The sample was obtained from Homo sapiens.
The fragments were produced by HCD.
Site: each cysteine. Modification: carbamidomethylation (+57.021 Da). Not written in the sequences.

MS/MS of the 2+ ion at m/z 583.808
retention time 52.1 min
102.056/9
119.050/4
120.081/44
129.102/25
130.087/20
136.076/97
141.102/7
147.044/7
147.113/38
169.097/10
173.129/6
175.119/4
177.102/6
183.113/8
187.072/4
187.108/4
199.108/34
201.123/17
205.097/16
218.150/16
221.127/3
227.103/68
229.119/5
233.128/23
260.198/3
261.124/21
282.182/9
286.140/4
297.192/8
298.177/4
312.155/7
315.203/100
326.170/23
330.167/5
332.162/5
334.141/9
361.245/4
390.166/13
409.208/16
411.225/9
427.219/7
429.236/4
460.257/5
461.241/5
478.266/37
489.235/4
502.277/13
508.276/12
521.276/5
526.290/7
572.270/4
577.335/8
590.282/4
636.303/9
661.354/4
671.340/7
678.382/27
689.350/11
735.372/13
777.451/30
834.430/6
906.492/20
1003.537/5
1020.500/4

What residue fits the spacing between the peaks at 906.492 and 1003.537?
Between the peaks lies a gap of 97.045, matching proline (P), for which the residue mass is 97.053.

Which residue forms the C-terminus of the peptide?
The residue is lysine (K).

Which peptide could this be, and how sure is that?
1. YPEVTVYPAK 0.99

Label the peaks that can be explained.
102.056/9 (imm(E))
119.050/4 (n/a)
120.081/44 (n/a)
129.102/25 (y1-H2O)
130.087/20 (y1-NH3)
136.076/97 (imm(Y))
141.102/7 (int PA-CO)
147.044/7 (n/a)
147.113/38 (y1)
169.097/10 (int PA)
173.129/6 (n/a)
175.119/4 (n/a)
177.102/6 (n/a)
183.113/8 (n/a)
187.072/4 (n/a)
187.108/4 (n/a)
199.108/34 (int PE-CO)
201.123/17 (y2-NH3)
205.097/16 (n/a)
218.150/16 (y2)
221.127/3 (n/a)
227.103/68 (int PE)
229.119/5 (int EV)
233.128/23 (a2)
260.198/3 (n/a)
261.124/21 (b2)
282.182/9 (n/a)
286.140/4 (n/a)
297.192/8 (y3-H2O)
298.177/4 (y3-NH3)
312.155/7 (int EVT-H2O)
315.203/100 (y3)
326.170/23 (int PEV)
330.167/5 (int EVT)
332.162/5 (int YPA)
334.141/9 (n/a)
361.245/4 (n/a)
390.166/13 (b3)
409.208/16 (n/a)
411.225/9 (n/a)
427.219/7 (int PEVT)
429.236/4 (int EVTV)
460.257/5 (y4-H2O)
461.241/5 (y4-NH3)
478.266/37 (y4)
489.235/4 (b4)
502.277/13 (y9^2)
508.276/12 (n/a)
521.276/5 (n/a)
526.290/7 (int PEVTV)
572.270/4 (b5-H2O)
577.335/8 (y5)
590.282/4 (b5)
636.303/9 (n/a)
661.354/4 (y6-NH3)
671.340/7 (b6-H2O)
678.382/27 (y6)
689.350/11 (b6)
735.372/13 (n/a)
777.451/30 (y7)
834.430/6 (n/a)
906.492/20 (y8)
1003.537/5 (y9)
1020.500/4 (b9)

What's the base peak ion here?
The peak at m/z 315.203 is y3: the last 3 residues (PAK), charge 1+.

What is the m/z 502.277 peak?
m/z 502.277 is labelled y9^2, which refers to the last 9 residues (PEVTVYPAK), charge 2+.

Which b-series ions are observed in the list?
b2, b3, b4, b5, b6 and b9.

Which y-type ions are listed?
y1, y2, y3, y4, y5, y6, y7, y8 and y9.